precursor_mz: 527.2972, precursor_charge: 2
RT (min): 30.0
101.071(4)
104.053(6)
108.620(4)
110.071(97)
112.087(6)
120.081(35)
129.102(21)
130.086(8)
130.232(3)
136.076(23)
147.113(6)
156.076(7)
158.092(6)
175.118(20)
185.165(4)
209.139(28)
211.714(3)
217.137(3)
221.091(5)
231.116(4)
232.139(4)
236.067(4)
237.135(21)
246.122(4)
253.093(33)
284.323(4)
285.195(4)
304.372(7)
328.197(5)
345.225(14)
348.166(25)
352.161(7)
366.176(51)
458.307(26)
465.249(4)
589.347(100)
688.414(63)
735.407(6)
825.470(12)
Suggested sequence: IDHVMILGR
Assignment confidence: 0.99
PTMs: none | Chemical formula: C46H80N14O12S | Calculated mass: 1052.5801 Da | Explained intensity: 78% | Bonds covered: 7 of 8 | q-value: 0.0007
Fragment assignments:
mz,ion
104.053,imm. M
110.071,imm. H
112.087,imm. R-NH3
158.092,y(1)-NH3
175.118,y(1)
209.139,internal HV-CO
231.116,internal VM
232.139,y(2)
237.135,internal HV
253.093,internal DH
328.197,y(3)-NH3
345.225,y(3)
348.166,b(3)-H2O
352.161,internal DHV
366.176,b(3)
458.307,y(4)
465.249,b(4)
589.347,y(5)
688.414,y(6)
825.470,y(7)

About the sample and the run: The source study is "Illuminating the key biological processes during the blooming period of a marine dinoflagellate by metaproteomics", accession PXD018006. The sample comes from Prorocentrum donghaiense. Sample conditions: material: cells (field phytoplankton); setting: coastal sea, dinoflagellate bloom area; extract: tryptic peptides, high-pH reversed-phase fraction. The sample was digested using trypsin. Recorded with HCD fragmentation (instrument: Q Exactive HF).